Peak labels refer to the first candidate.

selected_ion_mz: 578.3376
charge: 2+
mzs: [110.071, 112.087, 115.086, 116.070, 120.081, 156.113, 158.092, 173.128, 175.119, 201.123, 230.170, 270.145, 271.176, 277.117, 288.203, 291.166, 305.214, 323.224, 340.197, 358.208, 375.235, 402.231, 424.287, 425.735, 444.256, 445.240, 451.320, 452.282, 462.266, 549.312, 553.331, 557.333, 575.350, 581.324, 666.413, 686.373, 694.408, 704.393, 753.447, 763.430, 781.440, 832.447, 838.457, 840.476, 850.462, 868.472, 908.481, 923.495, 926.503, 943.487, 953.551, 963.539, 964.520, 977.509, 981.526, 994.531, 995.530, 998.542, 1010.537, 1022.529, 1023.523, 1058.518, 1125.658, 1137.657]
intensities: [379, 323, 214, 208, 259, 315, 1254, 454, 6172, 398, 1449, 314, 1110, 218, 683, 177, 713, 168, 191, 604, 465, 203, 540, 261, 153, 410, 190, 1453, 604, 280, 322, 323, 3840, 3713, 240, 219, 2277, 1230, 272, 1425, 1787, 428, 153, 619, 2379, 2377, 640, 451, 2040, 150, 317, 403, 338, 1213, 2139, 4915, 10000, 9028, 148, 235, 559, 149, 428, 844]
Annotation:
mz,ion
175.12,y1
575.35,y5
581.32,b2
850.46,b5-H2O
868.47,b5
694.41,b3
781.44,b4
452.28,b1
763.43,b4-H2O
158.09,y1-NH3
704.39,y6
271.18,y2-NH3
305.21,intact tag
288.20,y2
840.48,a5
358.21,y3-NH3
462.27,y4
424.29,a1
375.24,y3
173.13,int LS-CO
445.24,y4-NH3
963.54,b6-H2O
201.12,int LS
112.09,Imm-R-NH3
553.33,a2
753.45,a4
120.08,Imm-F
666.41,a3
444.26,y4-H2O
Sequence: [TMTpro]-FELSSLR [0.99]
Mods: a TMTpro tag on the N-terminus
Chemical formula: C46[13C]7H87N11[15N]2O15
Calculated monoisotopic mass: 1154.6620 Da
Precursor error: -1.2 ppm
Share of listed intensity explained: 48%
Bond coverage: 6 of 6
From protein: Titin (Ttn, A2ASS6)
Residues: 33924-33930
Organism: Mus musculus
Neutral mass: 1154.661 Da

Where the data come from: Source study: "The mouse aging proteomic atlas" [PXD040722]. This sample is of Mus musculus origin. Conditions of this sample: strain: C57BL/6J; genotype: wild type; mixed in run: ages 6, 15, 24 and 30 months. Proteins were proteolysed with trypsin. The mass spectrometer was Orbitrap Fusion Lumos.